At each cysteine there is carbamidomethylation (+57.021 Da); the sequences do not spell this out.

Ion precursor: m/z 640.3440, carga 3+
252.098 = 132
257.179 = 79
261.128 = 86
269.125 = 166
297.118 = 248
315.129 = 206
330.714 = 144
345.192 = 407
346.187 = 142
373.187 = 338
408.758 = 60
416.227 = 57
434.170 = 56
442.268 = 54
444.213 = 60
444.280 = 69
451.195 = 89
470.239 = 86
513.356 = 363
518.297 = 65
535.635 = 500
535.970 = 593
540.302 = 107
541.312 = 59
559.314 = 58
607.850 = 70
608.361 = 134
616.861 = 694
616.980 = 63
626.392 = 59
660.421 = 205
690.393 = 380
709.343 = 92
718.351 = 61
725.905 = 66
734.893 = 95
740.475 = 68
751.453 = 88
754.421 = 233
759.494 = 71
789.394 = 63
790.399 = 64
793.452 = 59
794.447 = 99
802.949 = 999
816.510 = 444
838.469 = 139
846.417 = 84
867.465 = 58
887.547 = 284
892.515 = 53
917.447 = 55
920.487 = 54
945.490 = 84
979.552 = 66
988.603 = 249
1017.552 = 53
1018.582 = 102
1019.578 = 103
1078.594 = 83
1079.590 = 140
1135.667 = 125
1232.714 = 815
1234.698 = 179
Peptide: ENAPGAFPFTAGVFPLKR
Chance of being right: 99%
Chemical formula: C91H135N23O23; Theoretical neutral mass: 1918.0101 Da; Precursor error: +0.0 ppm; Matched intensity: 70%; Backbone bonds with an ion: 13 of 17; Measured neutral mass: 1918.010 Da
Fragment matches: 802.949 (y15^2), 1232.714 (y11), 616.861 (y11^2), 535.970 (y15^3 M+1), 535.635 (y15^3), 816.510 (y7), 690.393 (y12^2), 513.356 (y4), 373.187 (internal PGAF), 887.547 (y8), 988.603 (y9), 297.118 (b3-18), 754.421 (y14^2), 315.129 (b3), 660.421 (y5), 330.714 (y5^2), 838.469 (y16^2), 1135.667 (y10), 794.447 (y15-17^2), 451.195 (b5-18), 470.239 (internal PGAFP), 257.179 (y4^2), 759.494 (y6), 607.850 (y11-18^2), 444.280 (y8^2), 725.905 (y13^2), 408.758 (y7^2), 559.314 (y16^3)

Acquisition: The sample was prepared from Myxococcus xanthus. The study asks how the diguanylate cyclase DmxA is recruited to the cell division site in Myxococcus xanthus and how its cytokinesis-timed c-di-GMP burst yields phenotypically similar daughter cells. Proximity labelling with miniTurbo-tagged baits (DmxA, FtsK) versus an sfGFP-miniTurbo control was used in cephalexin-treated cells to find divisome partners. Recorded for this sample: material: cells; treatment: biotin 100 µM and cephalexin 35 µg/ml; time: 4 h; medium: 1% CTT liquid medium; extract: streptavidin enrichment of biotinylated proteins, on-bead tryptic digest. Proteolytic enzyme: trypsin. The mass spectrometer used was Orbitrap Exploris 480, with HCD as the fragmentation method.